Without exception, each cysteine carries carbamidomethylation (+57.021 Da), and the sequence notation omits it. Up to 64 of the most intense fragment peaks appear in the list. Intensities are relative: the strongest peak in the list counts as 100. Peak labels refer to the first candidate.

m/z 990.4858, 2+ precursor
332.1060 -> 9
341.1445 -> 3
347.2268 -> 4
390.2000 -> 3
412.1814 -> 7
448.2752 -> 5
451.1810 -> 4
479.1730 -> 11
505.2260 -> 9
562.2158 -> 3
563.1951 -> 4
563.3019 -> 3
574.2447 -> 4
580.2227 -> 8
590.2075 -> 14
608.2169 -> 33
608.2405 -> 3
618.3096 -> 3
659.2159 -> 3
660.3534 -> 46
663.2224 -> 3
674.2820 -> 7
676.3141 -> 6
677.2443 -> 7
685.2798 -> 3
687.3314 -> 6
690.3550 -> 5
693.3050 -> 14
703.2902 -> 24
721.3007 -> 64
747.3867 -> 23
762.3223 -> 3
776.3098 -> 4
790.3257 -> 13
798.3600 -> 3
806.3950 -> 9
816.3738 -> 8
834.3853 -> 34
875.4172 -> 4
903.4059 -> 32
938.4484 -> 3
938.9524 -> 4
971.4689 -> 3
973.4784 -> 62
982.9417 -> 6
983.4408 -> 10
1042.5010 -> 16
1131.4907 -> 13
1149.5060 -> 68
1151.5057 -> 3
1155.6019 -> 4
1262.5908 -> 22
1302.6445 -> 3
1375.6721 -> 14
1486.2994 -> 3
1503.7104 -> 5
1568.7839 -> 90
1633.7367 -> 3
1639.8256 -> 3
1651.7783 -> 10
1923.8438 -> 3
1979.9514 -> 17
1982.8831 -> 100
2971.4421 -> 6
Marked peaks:
690.3550: y5+
1568.7839: y13+
1639.8256: y14+
341.1445: b4+
412.1814: b5+
390.2000: y3-NH3+
1979.9514: precursor+
Potential peptides:
1) GDPAAPPAPQPQYPWYPK | 60%
Precursor neutral mass: 1978.957 Da

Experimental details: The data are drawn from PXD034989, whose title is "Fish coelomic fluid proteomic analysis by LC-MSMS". The proteins underwent trypsin digestion. Spectra were acquired on timsTOF Pro.